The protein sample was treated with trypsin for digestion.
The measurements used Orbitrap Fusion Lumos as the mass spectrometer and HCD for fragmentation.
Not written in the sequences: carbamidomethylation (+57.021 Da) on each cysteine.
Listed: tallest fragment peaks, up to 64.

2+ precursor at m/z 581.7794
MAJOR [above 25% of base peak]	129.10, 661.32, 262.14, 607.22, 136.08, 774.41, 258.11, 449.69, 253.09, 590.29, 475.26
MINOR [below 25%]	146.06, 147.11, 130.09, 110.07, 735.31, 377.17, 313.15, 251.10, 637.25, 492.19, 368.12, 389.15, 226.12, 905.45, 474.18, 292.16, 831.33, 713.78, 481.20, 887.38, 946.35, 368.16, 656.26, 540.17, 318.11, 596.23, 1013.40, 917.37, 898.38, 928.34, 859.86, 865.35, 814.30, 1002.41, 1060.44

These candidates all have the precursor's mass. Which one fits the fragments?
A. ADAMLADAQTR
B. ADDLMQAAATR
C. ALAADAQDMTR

Candidate A. How many b and y ions does each candidate match? 8 for A, 1 for B and 1 for C.

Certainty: 99%
Fragment ions: 475.26 is y_4, 590.29 is y_5, 661.32 is y_6, 774.41 is y_7, 905.45 is y_8, 258.11 is b_3, 389.15 is b_4, 887.38 is b_9, 318.11 is internal DAM